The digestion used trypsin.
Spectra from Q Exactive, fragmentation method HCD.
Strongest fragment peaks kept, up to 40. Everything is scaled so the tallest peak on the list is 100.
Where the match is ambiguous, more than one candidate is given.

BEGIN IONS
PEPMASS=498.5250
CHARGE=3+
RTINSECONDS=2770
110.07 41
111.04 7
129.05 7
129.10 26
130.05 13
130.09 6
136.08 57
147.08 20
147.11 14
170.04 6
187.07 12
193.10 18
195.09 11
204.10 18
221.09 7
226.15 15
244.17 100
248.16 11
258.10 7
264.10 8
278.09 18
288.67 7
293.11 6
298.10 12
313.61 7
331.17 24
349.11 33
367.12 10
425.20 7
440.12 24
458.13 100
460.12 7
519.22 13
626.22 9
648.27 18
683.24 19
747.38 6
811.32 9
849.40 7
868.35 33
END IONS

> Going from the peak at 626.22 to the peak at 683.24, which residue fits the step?
Gap of 57.02 observed, consistent with residue mass 57.02 for glycine (G).

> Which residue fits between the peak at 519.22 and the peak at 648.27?
Observed 129.05, residue mass 129.04, matched to glutamate (E).

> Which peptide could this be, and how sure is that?
HC(cam)C(cam)PAGYEC(cam)DPK [almost certain]

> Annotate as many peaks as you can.
y(1)+ at 147.11, y(2)+ at 244.17, y(4)+ at 519.22, y(5)+ at 648.27, y(6)+ at 811.32, y(7)+ at 868.35, b(2)+ at 298.10, b(3)+ at 458.13, b(4)++ at 278.09, b(5)+ at 626.22, b(5)++ at 313.61, b(6)+ at 683.24, y(1)-H2O+ at 129.10, y(1)-NH3+ at 130.09, y(2)-H2O+ at 226.15, b(3)-H2O+ at 440.12, int(GY-CO) at 193.10, int(GY) at 221.09, int(YE) at 293.11, immonium H at 110.07, immonium Y at 136.08